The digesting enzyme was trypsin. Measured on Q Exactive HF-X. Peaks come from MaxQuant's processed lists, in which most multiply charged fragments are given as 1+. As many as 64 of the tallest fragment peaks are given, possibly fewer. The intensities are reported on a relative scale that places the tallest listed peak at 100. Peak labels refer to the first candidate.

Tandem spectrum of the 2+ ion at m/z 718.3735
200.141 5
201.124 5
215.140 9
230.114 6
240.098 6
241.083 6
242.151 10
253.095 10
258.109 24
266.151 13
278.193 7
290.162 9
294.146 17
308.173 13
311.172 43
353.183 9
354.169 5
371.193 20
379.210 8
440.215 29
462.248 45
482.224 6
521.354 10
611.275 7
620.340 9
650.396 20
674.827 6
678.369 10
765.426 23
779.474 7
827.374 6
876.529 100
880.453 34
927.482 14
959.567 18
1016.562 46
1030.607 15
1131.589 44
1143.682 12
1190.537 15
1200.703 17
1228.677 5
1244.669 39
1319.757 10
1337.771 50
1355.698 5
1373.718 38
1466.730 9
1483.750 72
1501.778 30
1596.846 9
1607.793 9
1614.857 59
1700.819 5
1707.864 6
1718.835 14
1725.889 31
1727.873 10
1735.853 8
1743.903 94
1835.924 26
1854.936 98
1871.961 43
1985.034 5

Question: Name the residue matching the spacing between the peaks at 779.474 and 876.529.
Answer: The two peaks differ by 97.055; this matches proline (P), residue mass 97.053.

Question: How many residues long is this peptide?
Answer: 13 residues.

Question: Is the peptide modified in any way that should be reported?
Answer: Yes. The peptide carries the following: phosphorylation on T5 and a heavy SILAC label on R13.

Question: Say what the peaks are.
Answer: 779.474 y7, 876.529 y8, 308.173 b3, 379.210 b4, 959.567 y9-H3PO4, 1030.607 y10-H3PO4, 1143.682 y11-H3PO4, 1200.703 y12-H3PO4, 290.162 b3-H2O, 462.248 b5-H3PO4

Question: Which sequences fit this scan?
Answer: HGLAT(+79.97)PPLSSTLR(+6.02)
Assignment confidence: confident

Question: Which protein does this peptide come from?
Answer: Centrosomal protein of 135 kDa (CEP135, Q66GS9), residues 1117 to 1129.

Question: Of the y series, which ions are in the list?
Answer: y7 and y8.

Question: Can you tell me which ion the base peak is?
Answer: The peak at m/z 876.529 belongs to y8, i.e. the last 8 residues (PPLSSTLR), charge 1+.